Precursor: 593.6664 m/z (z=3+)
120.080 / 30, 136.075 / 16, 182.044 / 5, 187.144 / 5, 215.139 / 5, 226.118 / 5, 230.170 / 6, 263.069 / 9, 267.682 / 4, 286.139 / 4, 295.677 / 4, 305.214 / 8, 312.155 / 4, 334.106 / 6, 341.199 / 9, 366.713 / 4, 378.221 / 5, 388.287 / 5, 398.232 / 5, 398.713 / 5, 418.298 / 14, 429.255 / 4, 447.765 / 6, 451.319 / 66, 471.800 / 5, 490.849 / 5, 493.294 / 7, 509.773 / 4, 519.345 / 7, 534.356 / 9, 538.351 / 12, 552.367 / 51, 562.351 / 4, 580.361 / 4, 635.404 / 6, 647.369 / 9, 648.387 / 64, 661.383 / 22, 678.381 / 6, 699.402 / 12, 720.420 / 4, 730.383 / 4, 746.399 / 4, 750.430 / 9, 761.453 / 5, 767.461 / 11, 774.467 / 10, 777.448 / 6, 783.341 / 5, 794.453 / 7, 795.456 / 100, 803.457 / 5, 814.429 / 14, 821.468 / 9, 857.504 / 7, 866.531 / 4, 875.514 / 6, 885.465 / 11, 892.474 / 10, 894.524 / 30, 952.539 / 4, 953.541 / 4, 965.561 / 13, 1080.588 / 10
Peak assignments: 451.319 -> y1, 552.367 -> y2, 699.402 -> y3, 814.429 -> y4, 885.465 -> y5, 418.298 -> b1, 519.345 -> b2, 648.387 -> b3, 795.456 -> b4, 894.524 -> b5, 965.561 -> b6, 1080.588 -> b7, 534.356 -> y2-H2O, 267.682 -> y2-H2O++, 635.404 -> y3-CH4SO, 341.199 -> y3-H2O++, 750.430 -> y4-CH4SO, 398.713 -> y4-H2O++, 821.468 -> y5-CH4SO, 777.448 -> b4-H2O, 767.461 -> a4, 866.531 -> a5, 263.069 -> int DM(+15.99), 286.139 -> int VAD, 334.106 -> int ADM(+15.99), 120.080 -> immonium F, 305.214 -> intact tag
Ranking: {"(+304.21)-LTEFVADM(+15.99)TK(+304.21)": "99%"}
Mods: a TMTpro tag on the N-terminus, oxidation on M8 and a TMTpro tag on K10 | Chemical formula: C67[13C]14H133N13[15N]4O24S | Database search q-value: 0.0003 | Source protein: Nucleosome-remodeling factor subunit BPTF (BPTF, Q12830) | Protein positions: 2989-2998 | Order taken from the database: none

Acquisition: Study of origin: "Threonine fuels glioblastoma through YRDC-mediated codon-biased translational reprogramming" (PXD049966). The sample originates from Homo sapiens. The sample: strain: GSC456; material: glioblastoma stem cells; health: glioblastoma; fraction: 04. Cleaved with trypsin. Instrument used: Orbitrap Fusion Lumos. Fragmentation used: HCD.